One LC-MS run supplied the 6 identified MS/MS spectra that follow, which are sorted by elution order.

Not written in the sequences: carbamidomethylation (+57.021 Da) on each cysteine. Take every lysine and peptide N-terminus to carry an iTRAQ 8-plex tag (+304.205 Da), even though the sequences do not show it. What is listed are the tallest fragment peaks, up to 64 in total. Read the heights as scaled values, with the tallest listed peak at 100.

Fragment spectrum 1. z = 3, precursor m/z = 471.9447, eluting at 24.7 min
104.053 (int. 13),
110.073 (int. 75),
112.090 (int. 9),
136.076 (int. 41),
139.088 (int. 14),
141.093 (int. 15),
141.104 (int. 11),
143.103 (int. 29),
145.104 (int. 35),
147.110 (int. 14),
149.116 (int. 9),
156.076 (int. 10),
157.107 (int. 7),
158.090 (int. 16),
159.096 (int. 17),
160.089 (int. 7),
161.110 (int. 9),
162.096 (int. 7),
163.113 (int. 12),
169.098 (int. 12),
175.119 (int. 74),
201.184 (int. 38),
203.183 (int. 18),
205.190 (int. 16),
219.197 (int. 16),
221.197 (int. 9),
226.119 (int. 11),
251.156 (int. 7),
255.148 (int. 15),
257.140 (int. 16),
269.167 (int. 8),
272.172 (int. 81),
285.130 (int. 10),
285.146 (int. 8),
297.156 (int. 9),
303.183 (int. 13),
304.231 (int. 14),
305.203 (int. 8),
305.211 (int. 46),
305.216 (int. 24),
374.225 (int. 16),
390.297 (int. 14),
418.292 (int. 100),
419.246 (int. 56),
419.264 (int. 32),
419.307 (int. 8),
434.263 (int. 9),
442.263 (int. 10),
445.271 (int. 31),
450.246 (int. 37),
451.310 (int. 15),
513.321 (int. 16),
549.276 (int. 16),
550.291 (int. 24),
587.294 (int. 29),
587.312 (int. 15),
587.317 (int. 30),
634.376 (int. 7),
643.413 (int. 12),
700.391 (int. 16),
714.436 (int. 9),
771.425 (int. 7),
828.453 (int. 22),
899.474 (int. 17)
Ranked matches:
* LPAGAIHFQR: 99%
Share of listed intensity explained: 36%; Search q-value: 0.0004; Protein's organism: Felis catus
Interpreted peaks: [(110.073, "imm(H)"), (158.090, "y1-NH3"), (175.119, "y1"), (226.119, "int. PAG"), (297.156, "int. PAGA"), (303.183, "y2"), (305.211, "cleaved tag"), (390.297, "a1"), (418.292, "b1"), (450.246, "y3"), (587.312, "y4"), (643.413, "b4"), (700.391, "y5"), (714.436, "b5"), (771.425, "y6"), (828.453, "y7"), (899.474, "y8")]

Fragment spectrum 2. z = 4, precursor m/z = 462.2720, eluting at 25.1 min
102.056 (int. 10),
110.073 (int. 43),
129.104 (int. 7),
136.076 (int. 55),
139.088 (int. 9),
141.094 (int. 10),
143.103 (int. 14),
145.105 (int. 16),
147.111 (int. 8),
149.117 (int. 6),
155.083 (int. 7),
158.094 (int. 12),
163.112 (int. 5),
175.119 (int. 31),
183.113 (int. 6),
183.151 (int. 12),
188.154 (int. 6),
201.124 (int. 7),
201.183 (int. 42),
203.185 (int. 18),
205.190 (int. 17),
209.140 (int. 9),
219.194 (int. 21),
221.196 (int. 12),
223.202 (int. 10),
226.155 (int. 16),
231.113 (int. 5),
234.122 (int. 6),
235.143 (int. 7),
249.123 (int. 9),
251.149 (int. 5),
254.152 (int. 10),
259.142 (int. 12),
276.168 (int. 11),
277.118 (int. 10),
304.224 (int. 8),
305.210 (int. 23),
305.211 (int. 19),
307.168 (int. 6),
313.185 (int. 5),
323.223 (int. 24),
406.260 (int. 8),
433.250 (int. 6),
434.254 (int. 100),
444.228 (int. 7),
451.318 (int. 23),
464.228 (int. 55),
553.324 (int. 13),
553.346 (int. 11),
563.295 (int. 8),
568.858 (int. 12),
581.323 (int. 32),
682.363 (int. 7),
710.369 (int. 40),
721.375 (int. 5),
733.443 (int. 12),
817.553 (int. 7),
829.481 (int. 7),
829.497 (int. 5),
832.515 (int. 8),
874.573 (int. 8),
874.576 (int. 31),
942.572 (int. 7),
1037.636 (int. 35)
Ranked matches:
* EFEVYGPIKR: 99%
Share of listed intensity explained: 40%; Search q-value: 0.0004; Protein's organism: Felis catus
Interpreted peaks: [(102.056, "imm(E)"), (136.076, "imm(Y)"), (158.094, "y1-NH3"), (175.119, "y1"), (305.211, "cleaved tag"), (406.260, "a1"), (434.254, "b1"), (553.324, "a2"), (568.858, "y7++"), (581.323, "b2"), (682.363, "a3"), (710.369, "b3"), (817.553, "y4"), (874.576, "y5"), (1037.636, "y6")]

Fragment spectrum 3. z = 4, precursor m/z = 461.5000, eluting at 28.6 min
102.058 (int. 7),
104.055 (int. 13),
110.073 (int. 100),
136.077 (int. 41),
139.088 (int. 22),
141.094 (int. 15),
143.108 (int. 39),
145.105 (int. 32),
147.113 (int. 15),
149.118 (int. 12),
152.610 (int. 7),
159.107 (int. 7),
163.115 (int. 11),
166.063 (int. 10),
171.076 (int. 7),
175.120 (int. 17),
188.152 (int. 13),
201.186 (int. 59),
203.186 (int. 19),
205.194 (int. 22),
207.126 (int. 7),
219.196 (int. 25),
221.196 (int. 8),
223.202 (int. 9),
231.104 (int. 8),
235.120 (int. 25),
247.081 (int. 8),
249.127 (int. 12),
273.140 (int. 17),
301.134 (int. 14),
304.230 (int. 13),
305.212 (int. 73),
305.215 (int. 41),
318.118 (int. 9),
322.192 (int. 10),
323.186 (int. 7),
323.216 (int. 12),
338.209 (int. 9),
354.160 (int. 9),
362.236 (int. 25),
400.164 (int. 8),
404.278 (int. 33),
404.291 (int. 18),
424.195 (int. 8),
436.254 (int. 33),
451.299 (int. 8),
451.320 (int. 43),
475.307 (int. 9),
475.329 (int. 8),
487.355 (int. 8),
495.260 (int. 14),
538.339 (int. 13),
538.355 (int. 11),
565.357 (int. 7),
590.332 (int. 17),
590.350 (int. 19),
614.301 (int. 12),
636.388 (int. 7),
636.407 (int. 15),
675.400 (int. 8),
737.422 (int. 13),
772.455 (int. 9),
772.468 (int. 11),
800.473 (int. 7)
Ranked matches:
* MMEEFVPHSK: 98%
Share of listed intensity explained: 23%; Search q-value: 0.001; Protein's organism: Felis catus
Interpreted peaks: [(104.055, "imm(M)"), (110.073, "imm(H)"), (305.215, "cleaved tag"), (338.209, "y3++"), (436.254, "b1"), (451.320, "y1"), (538.355, "y2"), (772.468, "y4")]

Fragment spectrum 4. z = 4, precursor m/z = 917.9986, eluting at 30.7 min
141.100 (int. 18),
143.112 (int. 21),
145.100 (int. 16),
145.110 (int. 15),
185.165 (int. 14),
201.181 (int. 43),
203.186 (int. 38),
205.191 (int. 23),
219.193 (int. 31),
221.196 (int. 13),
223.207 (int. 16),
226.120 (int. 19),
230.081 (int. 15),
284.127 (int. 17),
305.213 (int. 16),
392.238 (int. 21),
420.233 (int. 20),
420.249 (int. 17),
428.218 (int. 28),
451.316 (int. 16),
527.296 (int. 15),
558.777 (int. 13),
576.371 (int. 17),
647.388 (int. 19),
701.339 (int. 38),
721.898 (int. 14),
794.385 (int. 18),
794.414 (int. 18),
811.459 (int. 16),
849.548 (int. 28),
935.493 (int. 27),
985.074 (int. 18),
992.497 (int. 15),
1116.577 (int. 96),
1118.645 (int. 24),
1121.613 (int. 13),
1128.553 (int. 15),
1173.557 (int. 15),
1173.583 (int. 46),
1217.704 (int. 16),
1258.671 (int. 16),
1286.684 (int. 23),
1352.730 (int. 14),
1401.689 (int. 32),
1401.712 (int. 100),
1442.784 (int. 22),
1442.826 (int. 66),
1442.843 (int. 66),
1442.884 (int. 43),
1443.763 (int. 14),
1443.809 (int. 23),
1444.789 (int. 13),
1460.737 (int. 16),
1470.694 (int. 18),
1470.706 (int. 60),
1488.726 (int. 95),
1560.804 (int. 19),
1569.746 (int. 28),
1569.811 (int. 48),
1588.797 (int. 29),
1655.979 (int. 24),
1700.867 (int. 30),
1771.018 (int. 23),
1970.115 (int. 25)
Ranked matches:
* DRPQEADGIDSVIVVDNVPQVGPDRLEK: 90%
Share of listed intensity explained: 49%; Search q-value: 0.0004; Protein's organism: Felis catus
Interpreted peaks: [(226.120, "int. PQ"), (305.213, "cleaved tag"), (392.238, "a1"), (420.233, "b1"), (451.316, "y1"), (558.777, "b7++"), (701.339, "b10++"), (794.385, "b12++"), (849.548, "y4"), (985.074, "y15++"), (1116.577, "b7"), (1118.645, "y7"), (1173.583, "b8"), (1217.704, "y8"), (1258.671, "a9"), (1286.684, "b9"), (1401.689, "b10"), (1401.712, "b24-H2O++"), (1442.826, "y10"), (1470.706, "b11-H2O"), (1488.726, "b11"), (1569.811, "b12-H2O"), (1700.867, "b13")]

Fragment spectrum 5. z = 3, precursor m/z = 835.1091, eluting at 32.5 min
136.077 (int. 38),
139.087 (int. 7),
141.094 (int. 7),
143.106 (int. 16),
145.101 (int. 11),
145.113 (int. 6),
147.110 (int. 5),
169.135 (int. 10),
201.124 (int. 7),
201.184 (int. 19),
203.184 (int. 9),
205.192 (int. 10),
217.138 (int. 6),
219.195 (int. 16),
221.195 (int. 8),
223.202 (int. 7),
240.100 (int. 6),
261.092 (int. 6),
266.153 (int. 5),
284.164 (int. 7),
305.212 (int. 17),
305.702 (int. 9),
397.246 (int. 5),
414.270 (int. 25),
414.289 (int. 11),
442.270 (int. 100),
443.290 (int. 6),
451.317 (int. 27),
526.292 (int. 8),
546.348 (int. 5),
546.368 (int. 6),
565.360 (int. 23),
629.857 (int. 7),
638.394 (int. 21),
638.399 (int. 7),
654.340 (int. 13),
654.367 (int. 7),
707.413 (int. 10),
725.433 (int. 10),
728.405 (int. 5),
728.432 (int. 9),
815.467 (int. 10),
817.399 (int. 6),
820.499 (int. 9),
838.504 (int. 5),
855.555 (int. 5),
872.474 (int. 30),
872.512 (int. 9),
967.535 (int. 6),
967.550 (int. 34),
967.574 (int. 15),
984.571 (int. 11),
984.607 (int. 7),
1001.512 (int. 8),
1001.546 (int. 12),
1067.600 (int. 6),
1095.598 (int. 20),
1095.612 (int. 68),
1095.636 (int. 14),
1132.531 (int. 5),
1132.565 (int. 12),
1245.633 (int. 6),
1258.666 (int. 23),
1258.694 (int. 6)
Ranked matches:
* HPVSLEQYLMEGSYNK: 99%
Share of listed intensity explained: 59%; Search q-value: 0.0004; Protein's organism: Felis catus
Interpreted peaks: [(136.077, "imm(Y)"), (201.124, "int. SL"), (261.092, "int. ME"), (305.212, "cleaved tag"), (397.246, "int. PVSL"), (414.270, "a1"), (442.270, "b1"), (451.317, "y1"), (565.360, "y2"), (638.394, "b3"), (654.340, "int. PVSLEQ"), (707.413, "b4-H2O"), (725.433, "b4"), (728.432, "y3"), (815.467, "y4"), (820.499, "b5-H2O"), (838.504, "b5"), (872.474, "y5"), (967.550, "b6"), (1001.512, "y6"), (1095.612, "b7"), (1132.565, "y7"), (1245.633, "y8"), (1258.666, "b8")]

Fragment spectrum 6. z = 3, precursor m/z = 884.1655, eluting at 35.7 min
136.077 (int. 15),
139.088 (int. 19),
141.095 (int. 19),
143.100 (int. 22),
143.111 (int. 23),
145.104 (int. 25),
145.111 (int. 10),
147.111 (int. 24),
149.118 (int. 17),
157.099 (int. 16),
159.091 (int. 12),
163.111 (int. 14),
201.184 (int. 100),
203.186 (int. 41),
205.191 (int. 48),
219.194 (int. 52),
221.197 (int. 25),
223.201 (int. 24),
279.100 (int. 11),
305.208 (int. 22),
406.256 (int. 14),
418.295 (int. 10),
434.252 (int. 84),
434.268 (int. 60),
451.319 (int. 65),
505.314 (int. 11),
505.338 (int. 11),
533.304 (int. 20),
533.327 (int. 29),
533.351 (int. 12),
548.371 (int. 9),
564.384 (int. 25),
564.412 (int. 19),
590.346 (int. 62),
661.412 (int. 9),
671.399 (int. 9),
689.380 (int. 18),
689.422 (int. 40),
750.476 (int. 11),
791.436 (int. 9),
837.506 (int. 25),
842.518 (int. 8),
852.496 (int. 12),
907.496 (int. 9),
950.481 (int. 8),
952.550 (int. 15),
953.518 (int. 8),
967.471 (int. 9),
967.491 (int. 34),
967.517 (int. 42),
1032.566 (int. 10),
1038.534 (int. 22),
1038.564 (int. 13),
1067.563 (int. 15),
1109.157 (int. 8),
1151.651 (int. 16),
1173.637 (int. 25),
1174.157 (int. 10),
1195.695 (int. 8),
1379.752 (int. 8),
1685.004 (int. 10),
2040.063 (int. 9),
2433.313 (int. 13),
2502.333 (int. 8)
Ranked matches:
* EVGVYDALKDDSWLK: 99%
Share of listed intensity explained: 35%; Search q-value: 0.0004; Protein's organism: Felis catus
Interpreted peaks: [(136.077, "imm(Y)"), (159.091, "imm(W)"), (406.256, "a1"), (434.252, "b1"), (451.319, "y1"), (505.338, "a2"), (533.327, "b2"), (564.412, "y2"), (590.346, "b3"), (671.399, "b4-H2O"), (689.422, "b4"), (750.476, "y3"), (837.506, "y4"), (907.496, "b11++"), (952.550, "y5"), (967.517, "b6"), (1038.534, "b7"), (1067.563, "y6")]

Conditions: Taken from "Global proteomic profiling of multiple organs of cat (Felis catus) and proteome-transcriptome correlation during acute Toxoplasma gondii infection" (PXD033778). Biological source: Felis catus. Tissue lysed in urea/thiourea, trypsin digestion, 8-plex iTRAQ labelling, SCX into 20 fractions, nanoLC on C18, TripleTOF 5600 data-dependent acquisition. Experimental condition: time: 7 days post-infection. Protease for the digest: trypsin. Spectra from TripleTOF 5600.